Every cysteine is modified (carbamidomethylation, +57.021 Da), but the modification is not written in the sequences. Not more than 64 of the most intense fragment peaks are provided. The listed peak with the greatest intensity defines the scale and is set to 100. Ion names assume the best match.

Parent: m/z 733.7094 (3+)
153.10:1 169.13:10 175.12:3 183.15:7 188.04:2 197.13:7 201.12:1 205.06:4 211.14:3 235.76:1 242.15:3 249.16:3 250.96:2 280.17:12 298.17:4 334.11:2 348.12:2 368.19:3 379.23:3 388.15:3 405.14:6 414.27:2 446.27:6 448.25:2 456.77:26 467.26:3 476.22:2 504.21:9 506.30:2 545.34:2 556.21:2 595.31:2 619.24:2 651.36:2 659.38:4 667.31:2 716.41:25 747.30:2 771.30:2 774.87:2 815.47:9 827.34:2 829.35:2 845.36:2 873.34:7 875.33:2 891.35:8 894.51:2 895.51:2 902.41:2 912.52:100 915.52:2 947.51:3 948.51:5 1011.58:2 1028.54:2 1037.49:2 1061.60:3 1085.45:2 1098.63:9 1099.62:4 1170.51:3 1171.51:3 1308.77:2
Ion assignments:
* 175.12 = y1
* 446.27 = y4
* 545.34 = y5
* 659.38 = y6
* 716.41 = y7
* 815.47 = y8
* 912.52 = y9
* 456.77 = y9++
* 1011.58 = y10
* 506.30 = y10++
* 1098.63 = y11
* 1308.77 = y13
* 205.06 = b2
* 334.11 = b3
* 405.14 = b4
* 504.21 = b5
* 619.24 = b6
* 747.30 = b7
* 891.35 = b9
* 894.51 = y9-H2O
* 895.51 = y9-NH3
* 448.25 = y9-NH3++
* 873.34 = b9-H2O
* 1037.49 = b11-CH4SO
* 1170.51 = b12-H2O
* 1171.51 = b12-NH3
* 476.22 = a5
* 169.13 = int VP-CO
* 183.15 = int PI-CO
* 197.13 = int VP
* 201.12 = int IS
* 211.14 = int PI
* 280.17 = int SPI-H2O
* 298.17 = int SPI
* 348.12 = int M[Oxidation]EA
* 368.19 = int PVGN
* 467.26 = int PVGNV
Proposed sequence: GM[Oxidation]EAVDQGSPISVPVGNVTLGR
Confidence: 0.99
Molecular formula: C92H155N27O33S
Share of listed intensity explained: 83%
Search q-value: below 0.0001
Protein: ATP synthase subunit beta (atpD, A0ABM5M1Y4)

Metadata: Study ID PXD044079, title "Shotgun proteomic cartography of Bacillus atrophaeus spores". The sample was sourced from Bacillus atrophaeus ATCC 9372. Recorded for this sample: strain: ATCC 9372; material: spores; extract: SDS-PAGE single band, trypsin digest. Peptides were generated by digestion with trypsin. Data were collected on Q Exactive HF.